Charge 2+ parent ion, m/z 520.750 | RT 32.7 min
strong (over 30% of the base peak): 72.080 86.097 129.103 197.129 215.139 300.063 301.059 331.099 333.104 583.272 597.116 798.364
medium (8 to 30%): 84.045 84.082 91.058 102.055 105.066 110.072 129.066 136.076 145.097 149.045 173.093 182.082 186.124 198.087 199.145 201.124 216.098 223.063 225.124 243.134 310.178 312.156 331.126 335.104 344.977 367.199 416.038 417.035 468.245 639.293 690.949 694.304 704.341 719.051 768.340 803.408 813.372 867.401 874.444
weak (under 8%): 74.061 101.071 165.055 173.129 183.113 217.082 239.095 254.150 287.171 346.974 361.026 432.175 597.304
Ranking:
- EISQDTGKY (secure)
Explained intensity: 32% | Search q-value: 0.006 | Source protein: Eukaryotic peptide chain release factor subunit 1 (ETF1, P62495) | Position in protein: 293-301 | Taxon: Homo sapiens | Measured neutral mass: 1039.485 Da | Stretches of unproven order: E1-I2, S3-Q4
Fragment annotation: 74.061 -> imm T; 84.045 -> imm E-H2O; 84.082 -> imm K-NH3; 86.097 -> imm L/I; 101.071 -> imm Q; 102.055 -> a1; 136.076 -> imm Y; 182.082 -> y1; 215.139 -> a2; 225.124 -> b2-H2O; 243.134 -> b2; 287.171 -> internal TGK; 310.178 -> y2; 312.156 -> b3-H2O; 331.126 -> internal SQD; 367.199 -> y3; 432.175 -> internal SQDT; 468.245 -> y4; 583.272 -> y5; 694.304 -> y6-NH3; 798.364 -> y7

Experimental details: Sample: Homo sapiens. Protease treatment was omitted before the peptides were measured. Instrument | orbitrap.